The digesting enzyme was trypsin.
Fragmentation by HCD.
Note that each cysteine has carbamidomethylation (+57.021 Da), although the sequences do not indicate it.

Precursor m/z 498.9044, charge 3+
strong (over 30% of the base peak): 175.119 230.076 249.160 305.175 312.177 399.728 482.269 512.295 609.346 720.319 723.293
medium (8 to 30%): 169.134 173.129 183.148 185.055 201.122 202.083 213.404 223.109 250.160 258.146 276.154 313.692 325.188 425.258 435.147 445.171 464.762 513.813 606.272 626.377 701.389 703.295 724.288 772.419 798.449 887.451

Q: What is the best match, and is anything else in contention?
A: DNSYKDYPSLHR 0.99

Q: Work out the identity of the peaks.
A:
- 173.129: int SL-CO
- 175.119: y1
- 201.122: int SL
- 202.083: a2
- 230.076: b2
- 305.175: y5++
- 312.177: y2
- 425.258: y3
- 512.295: y4
- 609.346: y5
- 723.293: b6
- 772.419: y6
- 887.451: y7